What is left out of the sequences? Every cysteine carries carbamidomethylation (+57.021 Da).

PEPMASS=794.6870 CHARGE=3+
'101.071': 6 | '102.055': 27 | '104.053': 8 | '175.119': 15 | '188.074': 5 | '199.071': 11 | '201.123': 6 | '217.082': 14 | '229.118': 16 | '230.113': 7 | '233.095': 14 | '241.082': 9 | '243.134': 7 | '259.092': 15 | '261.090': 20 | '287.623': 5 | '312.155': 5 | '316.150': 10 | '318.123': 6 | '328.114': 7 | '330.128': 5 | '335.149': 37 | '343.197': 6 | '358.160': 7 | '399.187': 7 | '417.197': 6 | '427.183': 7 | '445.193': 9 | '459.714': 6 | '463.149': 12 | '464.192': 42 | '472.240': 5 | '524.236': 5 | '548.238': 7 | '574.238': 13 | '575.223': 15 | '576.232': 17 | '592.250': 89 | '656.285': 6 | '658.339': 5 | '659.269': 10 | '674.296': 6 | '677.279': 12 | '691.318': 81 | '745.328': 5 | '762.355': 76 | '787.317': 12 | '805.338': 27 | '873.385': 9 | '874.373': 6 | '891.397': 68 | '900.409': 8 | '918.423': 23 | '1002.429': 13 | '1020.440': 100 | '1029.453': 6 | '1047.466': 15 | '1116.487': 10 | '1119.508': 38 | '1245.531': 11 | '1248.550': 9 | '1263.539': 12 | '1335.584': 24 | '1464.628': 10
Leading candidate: MESDLTQLQ[Deamidated]SEVEEAVQECR
Assignment confidence: very high, 99%
Calculated monoisotopic mass: 2381.0363 Da
Precursor mass error: +1.2 ppm
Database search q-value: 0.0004
Source protein: Myosin-6 (MYH6, P13533)
Residues whose order the peaks leave open: M1-E2, S3-D4
Annotated peaks:
| m/z | ion |
|---|---|
| 1020.440 | y8 |
| 592.250 | y4 |
| 691.318 | y5 |
| 762.355 | y6 |
| 891.397 | y7 |
| 464.192 | y3 |
| 1119.508 | y9 |
| 335.149 | y2 |
| 805.338 | b7 |
| 102.055 | imm. E |
| 1335.584 | y11 |
| 918.423 | b8 |
| 261.090 | b2 |
| 576.232 | b5 |
| 229.118 | int. DL |
| 259.092 | int. EE |
| 575.223 | y4-NH3 |
| 175.119 | y1 |
| 1047.466 | b9 |
| 217.082 | int. ES |
| 233.095 | a2 |
| 574.238 | y4-H2O |
| 1002.429 | y8-H2O |
| 1263.539 | b11 |
| 677.279 | b6 |
| 463.149 | b4 |
| 199.071 | int. ES-H2O |
| 1245.531 | b11-H2O |
| 316.150 | int. SDL |
| 1464.628 | y12 |
| 1116.487 | b10-H2O |
| 659.269 | b6-H2O |
| 873.385 | y7-H2O |
| 1248.550 | y10 |
| 445.193 | int. ESDL |
| 241.082 | int. EE-H2O |
| 900.409 | b8-H2O |
| 104.053 | imm. M |
| 230.113 | int. TQ |
| 548.238 | a5 |
| 358.160 | int. EVE |
| 243.134 | int. LQ[Deamidated] |
| 343.197 | int. LTQ |
| 201.123 | int. DL-CO |
| 1029.453 | b9-H2O |
| 101.071 | imm. Q |
| 318.123 | y2-NH3 |
| 417.197 | int. SDLT |
| 674.296 | y5-NH3 |
| 874.373 | y7-NH3 |
| 330.128 | int. EEA |
| 745.328 | y6-NH3 |
| 472.240 | int. TQLQ[Deamidated] |
| 287.623 | y4-H2O++ |

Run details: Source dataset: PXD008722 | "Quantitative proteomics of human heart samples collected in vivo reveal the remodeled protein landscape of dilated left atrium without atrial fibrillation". Organism of origin: Homo sapiens. Sample details: material: right atrium biopsy; clinical group: mitral valve regurgitation; fraction: 10. Proteolytic enzyme: trypsin. MS instrument: Q Exactive | fragmentation: HCD.